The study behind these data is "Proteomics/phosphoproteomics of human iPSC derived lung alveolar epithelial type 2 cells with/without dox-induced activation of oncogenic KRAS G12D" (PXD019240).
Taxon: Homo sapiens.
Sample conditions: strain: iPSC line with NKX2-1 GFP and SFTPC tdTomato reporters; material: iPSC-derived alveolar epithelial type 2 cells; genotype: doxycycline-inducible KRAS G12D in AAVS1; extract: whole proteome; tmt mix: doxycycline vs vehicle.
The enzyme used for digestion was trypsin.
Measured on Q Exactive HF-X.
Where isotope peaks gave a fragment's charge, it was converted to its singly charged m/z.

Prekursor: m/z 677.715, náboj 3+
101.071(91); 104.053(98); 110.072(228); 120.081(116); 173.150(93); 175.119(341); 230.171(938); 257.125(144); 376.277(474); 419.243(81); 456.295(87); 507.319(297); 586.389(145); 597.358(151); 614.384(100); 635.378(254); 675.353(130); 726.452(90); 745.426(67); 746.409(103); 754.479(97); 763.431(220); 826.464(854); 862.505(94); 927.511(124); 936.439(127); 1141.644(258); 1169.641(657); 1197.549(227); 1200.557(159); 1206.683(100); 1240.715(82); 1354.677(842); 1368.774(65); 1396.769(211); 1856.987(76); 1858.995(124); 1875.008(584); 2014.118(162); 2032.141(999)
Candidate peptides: {"[+229.1629]-RK[+100.0160]PDTIEVQQMK[+229.1629]": "fairly high, 90%"}
Modifications: a TMT 6/10/11-plex tag on the N-terminus, succinylation on K2 and a TMT 6/10/11-plex tag on K12; Elemental formula: C82[13C]8H153N21[15N]2O27S; Calculated monoisotopic mass: 2030.1236 Da; Share of listed intensity explained: 52%; Bond coverage: 8 of 11; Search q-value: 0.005; Observed mass: 2030.123 Da; Order not fixed by the main ion series: R1-K2, P3-D4, I6-E7
Assignments:
y1	376.277
y2	507.319
y3	635.378
y4	763.431
y5	862.505
b2	614.384
b4	826.464
b5	927.511
b7	1169.641
b9	1396.769
y4-H2O	745.426
y4-NH3	746.409
b2-NH3	597.358
a2	586.389
a7	1141.644
a9	1368.774
imm(Q)	101.071
imm(M)	104.053
cleaved tag	230.171